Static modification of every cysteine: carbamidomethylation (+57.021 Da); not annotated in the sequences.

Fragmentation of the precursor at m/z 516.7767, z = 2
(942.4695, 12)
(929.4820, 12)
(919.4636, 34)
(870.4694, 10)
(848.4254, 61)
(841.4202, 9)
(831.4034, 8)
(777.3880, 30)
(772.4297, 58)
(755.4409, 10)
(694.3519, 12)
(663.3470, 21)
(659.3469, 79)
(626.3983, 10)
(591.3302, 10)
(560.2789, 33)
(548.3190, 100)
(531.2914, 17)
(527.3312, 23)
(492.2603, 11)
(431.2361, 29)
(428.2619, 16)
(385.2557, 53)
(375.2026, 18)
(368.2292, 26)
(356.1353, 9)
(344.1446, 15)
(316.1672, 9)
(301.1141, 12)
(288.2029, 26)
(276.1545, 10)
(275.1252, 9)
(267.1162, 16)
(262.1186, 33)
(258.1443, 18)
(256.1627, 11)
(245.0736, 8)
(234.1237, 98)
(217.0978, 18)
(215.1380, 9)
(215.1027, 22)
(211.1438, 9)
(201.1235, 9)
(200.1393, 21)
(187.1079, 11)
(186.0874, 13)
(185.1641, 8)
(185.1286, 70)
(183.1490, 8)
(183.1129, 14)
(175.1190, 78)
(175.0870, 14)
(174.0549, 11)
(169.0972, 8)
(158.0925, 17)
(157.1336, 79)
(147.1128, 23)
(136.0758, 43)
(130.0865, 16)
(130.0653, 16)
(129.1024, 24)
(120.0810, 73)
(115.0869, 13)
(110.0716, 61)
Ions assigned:
548.3190  y4+
157.1336  a2+
175.1190  y1+
185.1286  b2+
848.4254  y7+
385.2557  y3+
136.0758  Y immonium
919.4636  y8+
777.3880  y6+
368.2292  y3-NH3+
288.2029  y2+
663.3470  y5+
158.0925  y1-NH3+
531.2914  y4-NH3+
186.0874  int. AN
301.1141  int. AND
256.1627  b3+
211.1438  int. PL
183.1490  int. PL-CO
831.4034  y7-NH3+
Best hit: LAANDYPLR
Estimated probability: 99%
Mods: none
Chemical formula: C46H73N13O14
Error: -1.1 ppm
Explained intensity: 43%
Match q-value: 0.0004
Neutral mass: 1031.539 Da

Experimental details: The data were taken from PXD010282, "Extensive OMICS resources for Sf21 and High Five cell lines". Species listed for the study: Spodoptera frugiperda and Trichoplusia ni. The sample: strain: Sf21; material: cells; extract: tryptic peptides, high pH reversed-phase prefractionated; method: MaxQuant Andromeda peak list, HCD FTMS. Protease used: trypsin. Note that fragments of known charge are reported as if singly charged.